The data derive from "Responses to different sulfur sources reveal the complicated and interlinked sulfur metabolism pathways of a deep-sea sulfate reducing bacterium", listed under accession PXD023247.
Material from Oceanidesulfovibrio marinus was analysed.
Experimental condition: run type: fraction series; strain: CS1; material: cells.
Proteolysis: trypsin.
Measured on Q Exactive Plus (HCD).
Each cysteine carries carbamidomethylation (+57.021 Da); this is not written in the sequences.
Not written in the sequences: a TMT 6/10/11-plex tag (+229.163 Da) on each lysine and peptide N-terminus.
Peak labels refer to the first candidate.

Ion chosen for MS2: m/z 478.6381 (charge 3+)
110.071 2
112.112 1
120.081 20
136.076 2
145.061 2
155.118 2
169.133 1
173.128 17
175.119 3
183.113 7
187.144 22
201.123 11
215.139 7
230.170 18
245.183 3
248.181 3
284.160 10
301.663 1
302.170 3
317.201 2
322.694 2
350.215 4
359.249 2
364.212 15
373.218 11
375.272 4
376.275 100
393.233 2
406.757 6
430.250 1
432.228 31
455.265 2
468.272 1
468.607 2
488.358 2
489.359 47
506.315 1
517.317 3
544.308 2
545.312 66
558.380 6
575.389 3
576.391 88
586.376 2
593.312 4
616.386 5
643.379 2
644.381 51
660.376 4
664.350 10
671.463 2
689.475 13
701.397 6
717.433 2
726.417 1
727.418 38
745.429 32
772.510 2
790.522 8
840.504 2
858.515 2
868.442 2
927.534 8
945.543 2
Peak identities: 376.275 = y1 +K; 489.359 = y2 +L; 245.183 = y2(2+); 576.391 = y3 +S; 689.475 = y4 +L; 790.522 = y5 +T; 317.201 = b1 +S; 432.228 = b2 +D; 545.312 = b3 +L; 644.381 = b4 +V; 745.429 = b5 +T; 858.515 = b6 +L; 945.543 = b7 +S; 359.249 = y1-17; 558.380 = y3-18; 671.463 = y4-18; 772.510 = y5-18; 727.418 = b5-18; 840.504 = b6-18; 927.534 = b7-18; 517.317 = a3; 616.386 = a4; 717.433 = a5; 173.128 = VT-28 internal; 183.113 = VT-18 internal; 187.144 = TL-28 internal; 201.123 = VT internal; 215.139 = TL internal; 284.160 = TLS-18 internal; 302.170 = TLS internal; 230.170 = tag ion
Rank 1: SDLVTLSLK
Est. probability: 0.99
Lower-ranked matches: none
Monoisotopic mass: 1432.8907 Da
Matched intensity: 83%
Protein: Glutamyl-tRNA(Gln) amidotransferase subunit A (gatA, A0ABX6NMF5)
Location: 2-10
Species: Oceanidesulfovibrio marinus
Residues the ladder does not order: none